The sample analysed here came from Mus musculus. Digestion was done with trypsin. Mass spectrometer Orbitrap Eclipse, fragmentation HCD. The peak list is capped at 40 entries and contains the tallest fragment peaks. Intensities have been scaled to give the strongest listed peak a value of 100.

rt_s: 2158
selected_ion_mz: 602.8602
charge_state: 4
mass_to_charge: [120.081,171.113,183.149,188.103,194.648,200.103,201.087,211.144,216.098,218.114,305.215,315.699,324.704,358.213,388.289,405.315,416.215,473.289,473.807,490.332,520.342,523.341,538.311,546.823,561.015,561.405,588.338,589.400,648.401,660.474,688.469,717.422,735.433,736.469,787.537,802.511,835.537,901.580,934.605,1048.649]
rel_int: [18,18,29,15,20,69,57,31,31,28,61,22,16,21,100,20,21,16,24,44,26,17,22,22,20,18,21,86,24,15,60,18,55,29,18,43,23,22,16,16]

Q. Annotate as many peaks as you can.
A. y2 +QA at 218.114, y4 +PT at 416.215, b2 +NT at 216.098, b3 +K(+304.21) at 648.401, b3++ at 324.704, b4 +S at 735.433, b6++ +PL at 473.289, b7++ +F at 546.823, b10+++ +VGK(+304.21) at 561.015, y2-H2O at 200.103, y2-NH3 at 201.087, b3-H2O++ at 315.699, b4-H2O at 717.422, b7-NH3++ at 538.311, a2 at 188.103, int. PLF at 358.213, int. VGK(+304.21) at 589.400, int. VGK(+304.21)V at 688.469, int. FVGK(+304.21) at 736.469, imm. F at 120.081, whole tag at 305.215

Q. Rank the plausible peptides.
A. NTK(+304.21)SPLFVGK(+304.21)VVNPTQA [very strong]